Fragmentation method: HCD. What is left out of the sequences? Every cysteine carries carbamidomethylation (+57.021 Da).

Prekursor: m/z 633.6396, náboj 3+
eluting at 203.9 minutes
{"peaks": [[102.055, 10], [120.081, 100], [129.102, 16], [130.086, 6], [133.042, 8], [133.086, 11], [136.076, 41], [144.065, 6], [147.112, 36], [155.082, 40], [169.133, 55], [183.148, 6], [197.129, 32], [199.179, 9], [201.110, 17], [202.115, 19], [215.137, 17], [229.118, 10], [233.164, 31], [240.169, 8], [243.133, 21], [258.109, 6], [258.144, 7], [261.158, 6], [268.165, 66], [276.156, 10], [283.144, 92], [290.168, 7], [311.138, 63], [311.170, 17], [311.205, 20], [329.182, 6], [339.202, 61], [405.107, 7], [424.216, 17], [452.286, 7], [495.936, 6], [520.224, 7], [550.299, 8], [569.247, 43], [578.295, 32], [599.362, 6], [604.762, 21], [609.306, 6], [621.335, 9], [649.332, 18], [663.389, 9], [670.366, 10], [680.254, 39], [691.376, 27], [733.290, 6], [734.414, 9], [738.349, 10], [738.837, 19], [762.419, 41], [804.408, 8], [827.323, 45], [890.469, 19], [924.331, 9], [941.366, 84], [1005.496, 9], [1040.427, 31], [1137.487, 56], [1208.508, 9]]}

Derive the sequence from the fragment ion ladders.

The precursor sits at m/z 633.6396 with charge 3+, so the neutral mass is 1897.897 Da.

y ladder, starting at 19.018 for water plus a proton, read from the C-terminus:
y1 147.112: +128.094 = K
y2 276.156: +129.044 = E
y4 520.224: +244.068 = possibly D + E (order not shown)
y5 680.254: +160.030 = C(+57.02)
y6 827.323: +147.069 = F
y7 941.366: +114.043 = N
y8 1040.427: +99.061 = V
y9 1137.487: +97.060 = P
y10 1208.508: +71.021 = A
From the final y ion to the whole peptide (MH+): 690.40 = a stretch that the mass alone does not identify

Start at 1.007 (a proton) and follow the b series from the N-terminus:
b2 311.138: +310.131 = possibly F + Y (order not shown)
b3 424.216: +113.078 = L/I
b5 578.295: +154.079 = possibly G + P (order not shown)
b6 691.376: +113.081 = L/I
b7 762.419: +71.043 = A

The steps fix (310.131 Da)L(154.079 Da)LAPVNFC(244.068 Da)EK, where a mass stands for residues that they leave open. L = Leu or Ile.

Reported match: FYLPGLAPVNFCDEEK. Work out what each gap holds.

310.131: FY, 310.132 by calculation
154.079: PG, 154.074 by calculation
244.068: DE, 244.070 by calculation
The peptide's calculated mass is 1897.892 Da.

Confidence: 99%
Interpreted peaks: immonium F at 120.081, a2 at 283.144, y7 at 941.366, int LPG at 268.165, b2 at 311.138, int PGLA at 339.202, y9 at 1137.487, int PV-CO at 169.133, y6 at 827.323, y9++ at 569.247, b7 at 762.419, immonium Y at 136.076, int PG at 155.082, y5 at 680.254, y1 at 147.112, b5 at 578.295, int PV at 197.129, y8 at 1040.427, b6 at 691.376, y10++ at 604.762, int PVN at 311.170, b3 at 424.216, y1-H2O at 129.102, y2 at 276.156, y13++ at 738.349, immonium E at 102.055, y10 at 1208.508, y7-NH3 at 924.331, a6 at 663.389, a5 at 550.299, immonium C(cam) at 133.042, y2-H2O at 258.144, y4 at 520.224, int CDE at 405.107, y1-NH3 at 130.086